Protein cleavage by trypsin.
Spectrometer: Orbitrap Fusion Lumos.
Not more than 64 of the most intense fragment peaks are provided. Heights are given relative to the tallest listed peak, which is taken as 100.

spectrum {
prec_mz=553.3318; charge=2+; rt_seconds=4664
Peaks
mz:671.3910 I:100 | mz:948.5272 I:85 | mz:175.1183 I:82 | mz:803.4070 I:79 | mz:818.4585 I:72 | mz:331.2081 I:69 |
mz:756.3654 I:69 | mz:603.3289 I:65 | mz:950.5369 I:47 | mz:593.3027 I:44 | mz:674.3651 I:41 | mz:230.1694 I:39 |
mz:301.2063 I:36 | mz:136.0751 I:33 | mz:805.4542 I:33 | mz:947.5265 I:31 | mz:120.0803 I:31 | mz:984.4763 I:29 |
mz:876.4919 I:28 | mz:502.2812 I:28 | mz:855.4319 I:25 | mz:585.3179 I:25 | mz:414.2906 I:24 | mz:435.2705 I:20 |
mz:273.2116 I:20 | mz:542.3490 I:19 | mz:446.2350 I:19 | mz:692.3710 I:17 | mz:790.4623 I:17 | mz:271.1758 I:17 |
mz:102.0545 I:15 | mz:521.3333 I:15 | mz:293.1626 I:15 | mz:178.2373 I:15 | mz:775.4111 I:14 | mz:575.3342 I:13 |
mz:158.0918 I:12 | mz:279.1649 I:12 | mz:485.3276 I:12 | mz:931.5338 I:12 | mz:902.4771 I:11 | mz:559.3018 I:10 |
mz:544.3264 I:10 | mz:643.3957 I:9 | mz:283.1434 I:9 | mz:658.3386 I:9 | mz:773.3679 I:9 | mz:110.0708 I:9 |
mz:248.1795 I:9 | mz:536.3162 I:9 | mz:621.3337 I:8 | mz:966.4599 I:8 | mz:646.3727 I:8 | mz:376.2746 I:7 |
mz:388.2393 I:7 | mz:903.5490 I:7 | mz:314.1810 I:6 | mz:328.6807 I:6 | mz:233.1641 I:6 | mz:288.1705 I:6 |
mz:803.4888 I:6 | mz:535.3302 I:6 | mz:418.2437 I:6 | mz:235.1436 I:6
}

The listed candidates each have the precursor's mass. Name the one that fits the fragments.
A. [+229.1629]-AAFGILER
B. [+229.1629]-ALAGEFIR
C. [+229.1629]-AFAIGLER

B - [+229.1629]-ALAGEFIR. A count of matched b and y ions gives 4 for A, 12 for B and 4 for C.

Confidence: 99%
Fragment annotation: 671.3910 [b5], 175.1183 [y1], 818.4585 [b6], 603.3289 [y5-H2O], 674.3651 [y6-H2O], 230.1694 [intact tag], 301.2063 [b1], 805.4542 [y7], 120.0803 [imm F], 414.2906 [b2], 435.2705 [y3], 273.2116 [a1], 542.3490 [b4], 692.3710 [y6], 790.4623 [a6], 271.1758 [y2-NH3], 102.0545 [imm E], 158.0918 [y1-NH3], 485.3276 [b3], 931.5338 [b7], 544.3264 [parent-H2O++], 643.3957 [a5], 621.3337 [y5], 903.5490 [a7], 418.2437 [y3-NH3]